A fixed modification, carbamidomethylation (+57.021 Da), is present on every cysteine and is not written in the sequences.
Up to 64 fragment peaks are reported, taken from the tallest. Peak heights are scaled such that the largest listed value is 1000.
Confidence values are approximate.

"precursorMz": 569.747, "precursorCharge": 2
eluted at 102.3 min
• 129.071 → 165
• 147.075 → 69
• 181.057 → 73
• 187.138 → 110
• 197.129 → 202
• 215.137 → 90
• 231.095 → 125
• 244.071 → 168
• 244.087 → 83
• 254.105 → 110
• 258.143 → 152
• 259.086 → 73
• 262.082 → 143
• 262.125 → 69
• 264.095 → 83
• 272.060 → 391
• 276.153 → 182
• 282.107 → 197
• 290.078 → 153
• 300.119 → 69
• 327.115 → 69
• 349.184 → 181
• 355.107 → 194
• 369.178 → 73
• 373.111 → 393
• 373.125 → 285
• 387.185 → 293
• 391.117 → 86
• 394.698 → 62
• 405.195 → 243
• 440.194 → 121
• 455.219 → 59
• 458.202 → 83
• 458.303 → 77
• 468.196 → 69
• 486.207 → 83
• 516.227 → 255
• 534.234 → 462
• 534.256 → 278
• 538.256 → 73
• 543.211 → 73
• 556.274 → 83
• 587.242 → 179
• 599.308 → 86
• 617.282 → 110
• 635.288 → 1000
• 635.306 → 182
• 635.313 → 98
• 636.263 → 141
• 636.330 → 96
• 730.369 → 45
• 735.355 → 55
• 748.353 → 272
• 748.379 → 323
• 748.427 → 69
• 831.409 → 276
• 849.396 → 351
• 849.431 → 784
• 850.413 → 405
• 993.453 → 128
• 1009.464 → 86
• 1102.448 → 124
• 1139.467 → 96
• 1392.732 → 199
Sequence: ECTLTEEEK
ID confidence: 0.99
Modified residues: only the fixed ones
Formula: C45H75N11O21S
Theoretical neutral mass: 1137.4860 Da
Neutral mass: 1137.479 Da
Fragment assignments: 197.129 = int. TL-H2O; 215.137 = int. TL; 231.095 = int. TE; 258.143 = y2-H2O; 262.082 = a2; 276.153 = y2; 290.078 = b2; 373.111 = b3-H2O; 387.185 = y3-H2O; 405.195 = y3; 486.207 = b4-H2O; 516.227 = y4-H2O; 534.234 = y4; 587.242 = b5-H2O; 617.282 = y5-H2O; 635.288 = y5; 730.369 = y6-H2O; 748.379 = y6; 831.409 = y7-H2O; 849.431 = y7; 1009.464 = y8

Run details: Recorded for this sample: organism: Helicobacter pylori. The proteins underwent trypsin digestion.